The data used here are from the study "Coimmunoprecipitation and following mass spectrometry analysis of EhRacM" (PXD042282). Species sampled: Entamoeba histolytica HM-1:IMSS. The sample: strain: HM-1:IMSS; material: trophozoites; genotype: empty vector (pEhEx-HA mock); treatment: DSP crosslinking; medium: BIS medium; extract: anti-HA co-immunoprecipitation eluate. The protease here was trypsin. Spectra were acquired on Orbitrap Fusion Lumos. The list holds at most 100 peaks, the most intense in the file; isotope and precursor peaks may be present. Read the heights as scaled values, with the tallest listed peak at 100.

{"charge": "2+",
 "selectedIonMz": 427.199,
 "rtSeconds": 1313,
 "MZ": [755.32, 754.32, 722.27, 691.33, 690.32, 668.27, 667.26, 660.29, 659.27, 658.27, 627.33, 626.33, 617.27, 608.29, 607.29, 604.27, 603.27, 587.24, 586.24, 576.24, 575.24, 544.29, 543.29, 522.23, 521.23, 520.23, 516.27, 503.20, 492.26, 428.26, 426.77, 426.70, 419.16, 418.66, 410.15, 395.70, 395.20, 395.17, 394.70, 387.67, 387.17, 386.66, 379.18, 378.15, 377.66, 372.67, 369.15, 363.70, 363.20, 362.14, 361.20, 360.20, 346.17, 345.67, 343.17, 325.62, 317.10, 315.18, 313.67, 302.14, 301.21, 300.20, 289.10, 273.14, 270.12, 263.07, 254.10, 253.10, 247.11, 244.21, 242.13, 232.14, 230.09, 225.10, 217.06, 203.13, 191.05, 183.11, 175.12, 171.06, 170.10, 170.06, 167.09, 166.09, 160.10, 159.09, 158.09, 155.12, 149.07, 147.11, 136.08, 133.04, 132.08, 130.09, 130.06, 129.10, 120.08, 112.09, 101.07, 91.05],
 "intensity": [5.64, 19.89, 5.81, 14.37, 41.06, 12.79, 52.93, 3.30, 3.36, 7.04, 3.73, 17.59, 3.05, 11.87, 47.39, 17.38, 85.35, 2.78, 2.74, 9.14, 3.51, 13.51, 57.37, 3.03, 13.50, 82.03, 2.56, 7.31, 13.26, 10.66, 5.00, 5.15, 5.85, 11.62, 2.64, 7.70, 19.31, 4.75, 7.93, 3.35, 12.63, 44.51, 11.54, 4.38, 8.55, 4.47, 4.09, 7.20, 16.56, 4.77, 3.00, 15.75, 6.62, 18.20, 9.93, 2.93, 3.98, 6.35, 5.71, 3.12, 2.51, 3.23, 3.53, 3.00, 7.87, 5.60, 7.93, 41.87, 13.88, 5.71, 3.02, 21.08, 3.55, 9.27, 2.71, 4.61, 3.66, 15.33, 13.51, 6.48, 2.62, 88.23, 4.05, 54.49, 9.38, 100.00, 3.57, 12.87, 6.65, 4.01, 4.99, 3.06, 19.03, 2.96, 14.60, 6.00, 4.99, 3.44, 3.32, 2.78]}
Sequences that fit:
1. VM[+15.9949]DIM[+15.9949]GR: fairly confident
Monoisotopic mass: 852.3834 Da; Share of listed intensity explained: 29%; Cleavages seen: 6 of 6; Protein match: Copine, putative (EHI_163260, C4MBJ7); Protein's organism: Entamoeba histolytica; Measured neutral mass: 852.383 Da; Order not shown by the fragments: none
Fragment assignments: 112.09 [imm(R-NH3)], 158.09 [y1-NH3], 175.12 [y1], 183.11 [b2-CH4SO], 232.14 [y2], 247.11 [b2], 315.18 [y3-CH4SO], 345.67 [y6-CH4SO++], 346.17 [y6-CH4SO++ 13C], 362.14 [b3], 369.15 [y6-NH3++], 377.66 [y6++], 379.18 [y3], 395.20 [prec-CH4SO++], 395.70 [prec-CH4SO++ 13C], 428.26 [y4-CH4SO], 492.26 [y4], 543.29 [y5-CH4SO], 544.29 [y5-CH4SO 13C], 607.29 [y5], 608.29 [y5 13C], 690.32 [y6-CH4SO], 691.33 [y6-CH4SO 13C], 754.32 [y6], 755.32 [y6 13C]